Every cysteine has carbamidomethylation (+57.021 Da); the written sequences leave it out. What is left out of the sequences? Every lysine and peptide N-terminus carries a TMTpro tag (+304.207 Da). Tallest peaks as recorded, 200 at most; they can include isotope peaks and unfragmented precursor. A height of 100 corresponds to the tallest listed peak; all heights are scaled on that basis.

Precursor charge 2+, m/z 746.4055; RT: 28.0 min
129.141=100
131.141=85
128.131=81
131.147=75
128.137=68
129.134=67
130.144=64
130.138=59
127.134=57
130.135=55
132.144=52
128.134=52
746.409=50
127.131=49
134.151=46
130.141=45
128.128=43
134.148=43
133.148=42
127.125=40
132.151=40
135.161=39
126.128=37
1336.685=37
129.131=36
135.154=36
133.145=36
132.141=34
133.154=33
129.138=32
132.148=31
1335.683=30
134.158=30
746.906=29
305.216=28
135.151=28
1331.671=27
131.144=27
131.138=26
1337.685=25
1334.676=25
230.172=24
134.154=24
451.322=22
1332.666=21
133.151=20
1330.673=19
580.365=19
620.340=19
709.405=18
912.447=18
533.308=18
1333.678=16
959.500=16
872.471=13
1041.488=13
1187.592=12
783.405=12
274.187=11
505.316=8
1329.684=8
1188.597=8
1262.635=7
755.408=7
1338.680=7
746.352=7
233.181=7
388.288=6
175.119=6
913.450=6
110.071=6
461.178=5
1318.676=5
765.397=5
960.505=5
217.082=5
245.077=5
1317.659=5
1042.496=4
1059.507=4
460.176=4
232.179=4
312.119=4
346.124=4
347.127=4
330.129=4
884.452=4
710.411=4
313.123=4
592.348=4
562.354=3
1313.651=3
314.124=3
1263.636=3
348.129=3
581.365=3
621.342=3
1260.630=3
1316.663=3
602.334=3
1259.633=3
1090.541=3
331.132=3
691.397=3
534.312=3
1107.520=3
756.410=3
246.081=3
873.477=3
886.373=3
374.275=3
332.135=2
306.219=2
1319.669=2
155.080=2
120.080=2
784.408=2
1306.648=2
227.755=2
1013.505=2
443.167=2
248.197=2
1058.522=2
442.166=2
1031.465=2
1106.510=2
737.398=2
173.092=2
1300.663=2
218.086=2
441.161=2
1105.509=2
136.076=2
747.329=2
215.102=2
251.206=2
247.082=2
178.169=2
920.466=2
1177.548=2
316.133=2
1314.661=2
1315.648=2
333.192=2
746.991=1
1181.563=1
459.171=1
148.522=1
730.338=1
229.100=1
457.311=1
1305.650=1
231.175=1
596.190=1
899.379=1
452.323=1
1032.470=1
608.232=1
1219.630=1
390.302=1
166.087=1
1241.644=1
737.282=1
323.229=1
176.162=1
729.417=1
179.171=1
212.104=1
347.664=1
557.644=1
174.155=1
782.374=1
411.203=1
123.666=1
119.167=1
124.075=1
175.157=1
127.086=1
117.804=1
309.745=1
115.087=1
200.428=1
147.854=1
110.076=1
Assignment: PMSYEEK (99%)
Monoisotopic mass: 1490.7936 Da
Mass error: +1.9 ppm
Intensity explained: 80%
Bond coverage: 6 of 6
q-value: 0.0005
Source protein: Bromodomain-containing protein 4 (BRD4, O60885)
Position in protein: 609-615
Taxon: Homo sapiens
Measured neutral mass: 1490.796 Da
Order not shown by the fragments: none
What each peak is: reporter ion at 126.128, reporter ion at 127.125, reporter ion at 127.131, reporter ion at 127.134, reporter ion at 128.128, reporter ion at 128.131, reporter ion at 128.134, reporter ion at 128.137, reporter ion at 129.131, reporter ion at 129.134, reporter ion at 129.138, reporter ion at 129.141, reporter ion at 130.135, reporter ion at 130.138, reporter ion at 130.141, reporter ion at 130.144, reporter ion at 131.138, reporter ion at 131.141, reporter ion at 131.144, reporter ion at 131.147, reporter ion at 132.141, reporter ion at 132.144, reporter ion at 132.148, reporter ion at 132.151, reporter ion at 133.145, reporter ion at 133.148, reporter ion at 133.151, reporter ion at 133.154, reporter ion at 134.148, reporter ion at 134.151, reporter ion at 134.154, reporter ion at 134.158, reporter ion at 135.151, reporter ion at 135.154, reporter ion at 135.161, imm. Y at 136.076, whole tag at 305.216, whole tag isotope at 306.219, a1 at 374.275, y1 at 451.322, y1 isotope at 452.323, a2 at 505.316, b2 at 533.308, b2 isotope at 534.312, y2-H2O at 562.354, y2 at 580.365, y2 isotope at 581.365, a3 at 592.348, b3-H2O at 602.334, b3 at 620.340, b3 isotope at 621.342, y3-H2O at 691.397, y3 at 709.405, y3 isotope at 710.411, parent-H2O++ at 737.398, parent++ at 746.409, parent++ isotope at 746.906, a4 at 755.408, a4 isotope at 756.410, b4-H2O at 765.397, b4 at 783.405, b4 isotope at 784.408, y4 at 872.471, y4 isotope at 873.477, a5 at 884.452, b5 at 912.447, b5 isotope at 913.450, y5 at 959.500, y5 isotope at 960.505, b6 at 1041.488, b6 isotope at 1042.496, y6 at 1090.541

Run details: Sample organism: Homo sapiens. The sample: material: cells. Peptides were produced with trypsin as the protease. Fragment ions were generated by HCD.